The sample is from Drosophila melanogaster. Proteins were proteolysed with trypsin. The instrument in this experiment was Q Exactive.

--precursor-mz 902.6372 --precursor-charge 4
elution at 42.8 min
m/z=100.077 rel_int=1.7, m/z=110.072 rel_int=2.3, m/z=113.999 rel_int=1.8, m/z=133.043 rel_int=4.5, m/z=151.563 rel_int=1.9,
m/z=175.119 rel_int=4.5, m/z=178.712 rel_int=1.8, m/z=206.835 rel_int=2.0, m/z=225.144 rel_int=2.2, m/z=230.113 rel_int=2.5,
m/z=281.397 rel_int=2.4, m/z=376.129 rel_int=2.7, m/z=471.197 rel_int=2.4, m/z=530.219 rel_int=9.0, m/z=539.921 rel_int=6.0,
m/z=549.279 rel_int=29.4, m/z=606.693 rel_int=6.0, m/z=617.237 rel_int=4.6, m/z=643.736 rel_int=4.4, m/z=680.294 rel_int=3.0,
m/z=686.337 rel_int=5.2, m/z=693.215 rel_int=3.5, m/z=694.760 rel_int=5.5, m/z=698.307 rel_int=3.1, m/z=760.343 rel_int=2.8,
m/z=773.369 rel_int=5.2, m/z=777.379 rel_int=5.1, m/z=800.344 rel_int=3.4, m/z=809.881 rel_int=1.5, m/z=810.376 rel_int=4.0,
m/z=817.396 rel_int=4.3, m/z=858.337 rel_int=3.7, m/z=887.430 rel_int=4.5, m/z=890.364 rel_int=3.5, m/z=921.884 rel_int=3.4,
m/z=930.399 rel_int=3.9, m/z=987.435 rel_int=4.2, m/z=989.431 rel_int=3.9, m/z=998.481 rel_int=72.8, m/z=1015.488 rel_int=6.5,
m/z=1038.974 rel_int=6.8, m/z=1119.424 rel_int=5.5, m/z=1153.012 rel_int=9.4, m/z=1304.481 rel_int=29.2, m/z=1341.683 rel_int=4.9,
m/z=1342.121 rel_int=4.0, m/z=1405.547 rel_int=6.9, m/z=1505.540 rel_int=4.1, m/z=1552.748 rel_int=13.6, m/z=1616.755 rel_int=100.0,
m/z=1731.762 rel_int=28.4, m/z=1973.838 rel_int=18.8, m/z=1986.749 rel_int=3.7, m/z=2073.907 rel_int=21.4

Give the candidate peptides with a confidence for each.
EDERPAC[+57.0215]TC[+57.0215]NATQTNQDPSM[+15.9949]SSLPQSHPNYR [0.99]

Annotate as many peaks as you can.
mz,ion
110.072,imm(H)
133.043,imm(C(cam))
175.119,y1+
230.113,int TQ
376.129,int TC[+57.0215]N
471.197,b8-H2O++
530.219,b4+
549.279,y4+
617.237,b10++
643.736,b11-H2O++
680.294,b6-H2O+
686.337,y5+
694.760,b12-NH3++
698.307,b6+
760.343,y13++
773.369,y6+
858.337,b7+
987.435,y17++
998.481,y8+
1119.424,b9+
1304.481,b11+
1405.547,b12+
1552.748,y14-CH4SO+
1616.755,y14+
1731.762,y15+

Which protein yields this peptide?
PFTAIRE-interacting factor 1B (Pif1B, Q8WTI7), residues 235 to 265; number of other genes with the same peptide: 1.

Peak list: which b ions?
b4, b6, b7, b9, b10, b11 and b12.

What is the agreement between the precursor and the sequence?
The mass error is +1.1 ppm, as the calculated m/z is 902.6362.